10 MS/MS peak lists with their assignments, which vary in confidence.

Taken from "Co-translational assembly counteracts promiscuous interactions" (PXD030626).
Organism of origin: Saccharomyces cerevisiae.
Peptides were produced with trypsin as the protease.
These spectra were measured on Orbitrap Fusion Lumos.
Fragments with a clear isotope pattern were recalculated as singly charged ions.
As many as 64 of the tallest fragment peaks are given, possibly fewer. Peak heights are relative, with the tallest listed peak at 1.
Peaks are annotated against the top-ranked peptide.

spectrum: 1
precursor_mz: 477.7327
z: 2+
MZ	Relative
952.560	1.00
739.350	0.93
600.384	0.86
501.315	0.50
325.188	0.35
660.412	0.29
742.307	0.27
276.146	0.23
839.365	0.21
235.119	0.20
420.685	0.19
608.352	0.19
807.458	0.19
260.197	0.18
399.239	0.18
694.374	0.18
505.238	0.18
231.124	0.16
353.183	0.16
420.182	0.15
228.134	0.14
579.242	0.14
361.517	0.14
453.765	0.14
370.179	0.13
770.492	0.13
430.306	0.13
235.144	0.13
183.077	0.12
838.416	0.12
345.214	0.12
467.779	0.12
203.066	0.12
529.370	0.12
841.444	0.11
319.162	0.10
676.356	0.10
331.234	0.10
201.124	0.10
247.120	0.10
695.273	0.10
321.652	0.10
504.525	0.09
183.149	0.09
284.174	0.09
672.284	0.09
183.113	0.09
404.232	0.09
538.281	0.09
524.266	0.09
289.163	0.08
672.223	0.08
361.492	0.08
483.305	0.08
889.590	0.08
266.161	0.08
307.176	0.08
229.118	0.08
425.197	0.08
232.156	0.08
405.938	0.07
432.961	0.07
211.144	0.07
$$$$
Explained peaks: no assignments
Peptide candidates: none found
Measured neutral mass: 953.451 Da

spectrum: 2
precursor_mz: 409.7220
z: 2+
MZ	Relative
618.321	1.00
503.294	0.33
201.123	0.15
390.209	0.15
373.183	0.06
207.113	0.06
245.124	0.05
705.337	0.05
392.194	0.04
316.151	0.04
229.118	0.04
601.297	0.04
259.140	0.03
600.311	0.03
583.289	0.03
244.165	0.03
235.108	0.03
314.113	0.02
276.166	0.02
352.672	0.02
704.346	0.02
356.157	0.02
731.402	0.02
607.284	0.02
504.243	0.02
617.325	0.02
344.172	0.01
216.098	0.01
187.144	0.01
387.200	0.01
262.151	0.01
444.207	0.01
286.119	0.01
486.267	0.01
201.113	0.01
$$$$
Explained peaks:
y2 +TR 276.166
y3 +N 390.209
y4 +L 503.294
y5 +D 618.321
y6 +L 731.402
b2 +SL 201.123
b3 +D 316.151
y2-NH3 259.140
y3-NH3 373.183
y4-NH3 486.267
y5-H2O 600.311
y5-NH3 601.297
internal-NT 216.098
internal-LD 229.118
internal-DLNT 444.207
Peptide candidates: {"SLDLNTR": 0.90}
Monoisotopic mass: 817.4294 Da | Precursor mass error: +0.1 ppm | Protein: 26S proteasome regulatory subunit RPN5 (RPN5, Q12250) | Measured neutral mass: 817.429 Da

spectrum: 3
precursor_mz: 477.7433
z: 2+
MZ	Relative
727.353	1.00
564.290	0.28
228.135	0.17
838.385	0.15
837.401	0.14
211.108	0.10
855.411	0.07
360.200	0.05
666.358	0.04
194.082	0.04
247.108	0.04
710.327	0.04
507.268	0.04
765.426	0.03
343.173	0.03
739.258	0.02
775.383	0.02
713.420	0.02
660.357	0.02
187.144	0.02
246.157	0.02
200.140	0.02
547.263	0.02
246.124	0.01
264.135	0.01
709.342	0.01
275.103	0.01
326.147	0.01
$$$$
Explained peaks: no assignments
Peptide candidates: no confident match
Measured neutral mass: 953.472 Da

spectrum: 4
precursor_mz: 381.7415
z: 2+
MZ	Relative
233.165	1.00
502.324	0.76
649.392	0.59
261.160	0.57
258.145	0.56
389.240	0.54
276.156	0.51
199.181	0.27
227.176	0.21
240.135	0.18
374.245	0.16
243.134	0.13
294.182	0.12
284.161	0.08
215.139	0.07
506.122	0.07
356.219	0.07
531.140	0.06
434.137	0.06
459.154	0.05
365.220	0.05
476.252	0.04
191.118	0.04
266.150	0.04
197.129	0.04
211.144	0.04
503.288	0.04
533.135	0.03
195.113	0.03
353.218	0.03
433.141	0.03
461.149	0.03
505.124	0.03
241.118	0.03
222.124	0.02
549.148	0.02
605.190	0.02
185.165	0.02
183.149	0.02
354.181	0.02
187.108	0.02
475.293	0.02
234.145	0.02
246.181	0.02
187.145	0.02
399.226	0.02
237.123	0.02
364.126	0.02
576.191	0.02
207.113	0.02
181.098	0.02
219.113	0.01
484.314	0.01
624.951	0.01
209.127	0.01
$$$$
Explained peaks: no assignments
Peptide candidates: unassigned
Measured neutral mass: 761.468 Da

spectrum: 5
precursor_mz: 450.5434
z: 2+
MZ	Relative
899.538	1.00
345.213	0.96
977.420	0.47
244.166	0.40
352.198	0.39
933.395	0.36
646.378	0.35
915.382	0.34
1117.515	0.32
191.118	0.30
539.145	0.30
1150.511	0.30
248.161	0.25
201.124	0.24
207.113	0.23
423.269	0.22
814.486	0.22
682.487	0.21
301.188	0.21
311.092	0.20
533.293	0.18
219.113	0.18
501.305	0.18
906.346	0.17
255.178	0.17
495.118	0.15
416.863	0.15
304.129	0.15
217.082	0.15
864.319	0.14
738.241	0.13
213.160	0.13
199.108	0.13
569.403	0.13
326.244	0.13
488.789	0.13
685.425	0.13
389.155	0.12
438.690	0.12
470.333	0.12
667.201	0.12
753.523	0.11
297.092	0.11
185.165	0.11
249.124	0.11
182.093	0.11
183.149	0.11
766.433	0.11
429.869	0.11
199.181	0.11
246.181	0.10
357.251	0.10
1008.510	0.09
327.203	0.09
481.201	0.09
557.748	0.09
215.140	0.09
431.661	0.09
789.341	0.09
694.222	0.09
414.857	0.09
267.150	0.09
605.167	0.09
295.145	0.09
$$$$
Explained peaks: no assignments
Peptide candidates: no reliable match
Measured neutral mass: 899.072 Da

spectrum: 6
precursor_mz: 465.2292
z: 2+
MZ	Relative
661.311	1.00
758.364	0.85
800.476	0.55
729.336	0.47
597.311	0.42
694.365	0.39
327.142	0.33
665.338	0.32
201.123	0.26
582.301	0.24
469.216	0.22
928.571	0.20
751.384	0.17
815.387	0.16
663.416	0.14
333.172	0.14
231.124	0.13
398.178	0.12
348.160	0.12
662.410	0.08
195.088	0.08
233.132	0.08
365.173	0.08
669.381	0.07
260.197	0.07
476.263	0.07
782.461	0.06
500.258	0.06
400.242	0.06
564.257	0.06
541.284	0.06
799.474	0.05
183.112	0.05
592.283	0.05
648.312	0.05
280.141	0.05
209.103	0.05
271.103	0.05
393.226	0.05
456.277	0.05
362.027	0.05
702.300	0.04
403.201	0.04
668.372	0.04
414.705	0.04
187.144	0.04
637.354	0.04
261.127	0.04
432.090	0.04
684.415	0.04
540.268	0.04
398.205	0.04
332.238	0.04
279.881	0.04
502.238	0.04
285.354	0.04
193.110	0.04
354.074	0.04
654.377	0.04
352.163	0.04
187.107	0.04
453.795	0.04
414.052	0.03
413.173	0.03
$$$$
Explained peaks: no assignments
Peptide candidates: no reliable match
Measured neutral mass: 928.444 Da

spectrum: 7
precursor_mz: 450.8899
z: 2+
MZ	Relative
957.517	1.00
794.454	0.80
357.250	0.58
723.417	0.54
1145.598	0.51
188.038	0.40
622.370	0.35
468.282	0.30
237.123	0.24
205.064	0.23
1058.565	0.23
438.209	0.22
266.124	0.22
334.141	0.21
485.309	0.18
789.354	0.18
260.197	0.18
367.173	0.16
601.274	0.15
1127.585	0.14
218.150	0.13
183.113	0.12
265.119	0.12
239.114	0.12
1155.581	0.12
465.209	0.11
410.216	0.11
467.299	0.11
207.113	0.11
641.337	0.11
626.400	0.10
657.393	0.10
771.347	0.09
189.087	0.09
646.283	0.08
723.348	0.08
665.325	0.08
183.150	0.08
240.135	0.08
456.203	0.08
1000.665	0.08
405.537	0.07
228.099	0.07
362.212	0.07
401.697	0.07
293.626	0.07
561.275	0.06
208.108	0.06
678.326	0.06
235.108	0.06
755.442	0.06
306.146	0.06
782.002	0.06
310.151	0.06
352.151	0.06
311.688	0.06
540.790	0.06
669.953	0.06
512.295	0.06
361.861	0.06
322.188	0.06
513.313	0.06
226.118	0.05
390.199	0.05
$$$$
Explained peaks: no assignments
Peptide candidates: no peptide assigned
Measured neutral mass: 899.765 Da

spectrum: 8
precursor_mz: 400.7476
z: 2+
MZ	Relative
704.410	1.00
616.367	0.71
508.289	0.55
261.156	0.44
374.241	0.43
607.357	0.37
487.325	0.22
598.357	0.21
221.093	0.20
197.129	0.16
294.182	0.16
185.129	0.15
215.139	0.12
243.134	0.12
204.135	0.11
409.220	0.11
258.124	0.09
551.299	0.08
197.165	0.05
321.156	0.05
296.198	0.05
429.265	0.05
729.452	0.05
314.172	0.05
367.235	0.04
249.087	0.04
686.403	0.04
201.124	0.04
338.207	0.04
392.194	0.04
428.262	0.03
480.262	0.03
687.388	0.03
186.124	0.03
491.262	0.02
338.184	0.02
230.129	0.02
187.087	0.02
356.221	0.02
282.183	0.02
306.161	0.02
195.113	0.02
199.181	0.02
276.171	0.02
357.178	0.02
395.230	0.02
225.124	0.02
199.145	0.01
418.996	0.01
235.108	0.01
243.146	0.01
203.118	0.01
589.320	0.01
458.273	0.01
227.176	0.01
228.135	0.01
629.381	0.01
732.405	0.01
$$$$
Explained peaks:
y2 +GK 204.135
y3 +G 261.156
y4 +L 374.241
y5 +I 487.325
y6 +E 616.367
y7 +I 729.452
b2 +AI 185.129
b3 +E 314.172
y2-H2O 186.124
y3-H2O 243.146
y6-H2O 598.357
y7-H2O 2+ 356.221
internal-LGG 228.135
Peptide candidates: {"AIEILGGK": 0.95}
Monoisotopic mass: 799.4804 Da | Precursor mass error: +0.4 ppm | Protein: Fumarate hydratase, mitochondrial (FUM1, P08417) | Measured neutral mass: 799.481 Da

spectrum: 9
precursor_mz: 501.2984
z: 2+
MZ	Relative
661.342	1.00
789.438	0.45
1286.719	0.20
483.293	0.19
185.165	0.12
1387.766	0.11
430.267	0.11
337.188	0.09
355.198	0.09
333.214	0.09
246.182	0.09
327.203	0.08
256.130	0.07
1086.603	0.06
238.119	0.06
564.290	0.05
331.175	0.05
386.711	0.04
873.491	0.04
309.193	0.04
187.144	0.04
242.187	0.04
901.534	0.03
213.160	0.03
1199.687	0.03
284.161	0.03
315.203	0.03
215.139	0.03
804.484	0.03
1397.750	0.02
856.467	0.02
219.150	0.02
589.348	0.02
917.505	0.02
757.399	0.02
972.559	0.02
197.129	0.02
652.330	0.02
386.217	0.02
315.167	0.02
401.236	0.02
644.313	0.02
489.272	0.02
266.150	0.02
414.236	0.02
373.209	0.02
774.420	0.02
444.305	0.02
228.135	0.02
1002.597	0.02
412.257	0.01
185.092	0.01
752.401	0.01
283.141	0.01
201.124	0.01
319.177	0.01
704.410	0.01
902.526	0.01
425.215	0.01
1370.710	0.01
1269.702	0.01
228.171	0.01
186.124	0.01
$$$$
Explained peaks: no assignments
Peptide candidates: unknown
Measured neutral mass: 1000.582 Da

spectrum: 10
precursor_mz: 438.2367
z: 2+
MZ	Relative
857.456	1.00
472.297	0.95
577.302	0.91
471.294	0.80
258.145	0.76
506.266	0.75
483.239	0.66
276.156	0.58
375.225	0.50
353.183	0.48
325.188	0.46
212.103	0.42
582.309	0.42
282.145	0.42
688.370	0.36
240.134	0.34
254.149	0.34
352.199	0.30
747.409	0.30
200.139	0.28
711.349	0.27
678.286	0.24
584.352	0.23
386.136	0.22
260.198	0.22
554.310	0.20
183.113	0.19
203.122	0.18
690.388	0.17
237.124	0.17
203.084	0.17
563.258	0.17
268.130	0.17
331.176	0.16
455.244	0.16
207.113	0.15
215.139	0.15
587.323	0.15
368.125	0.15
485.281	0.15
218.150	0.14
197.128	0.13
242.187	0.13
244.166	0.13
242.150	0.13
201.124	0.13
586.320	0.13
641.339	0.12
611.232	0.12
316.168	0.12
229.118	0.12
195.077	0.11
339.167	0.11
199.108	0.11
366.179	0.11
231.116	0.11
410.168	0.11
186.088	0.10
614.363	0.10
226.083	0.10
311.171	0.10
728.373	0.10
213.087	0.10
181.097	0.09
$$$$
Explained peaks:
y2 +EK 276.156
y3 +V 375.225
y4 +M 506.266
y5 +A 577.302
y6 +L 690.388
y7 +G 747.409
b2 +QG 186.088
y2-H2O 258.145
b3-NH3 282.145
b4-H2O 352.199
b4-NH3 353.183
b5-H2O 483.239
b6-H2O 582.309
b7-H2O 711.349
internal-GLA 242.150
internal-LAM 316.168
Peptide candidates: {"QGLAMVEK": 0.95}
Monoisotopic mass: 874.4582 Da | Precursor mass error: +0.7 ppm | Protein: Exosome complex component RRP42 (RRP42, Q12277) | Measured neutral mass: 874.459 Da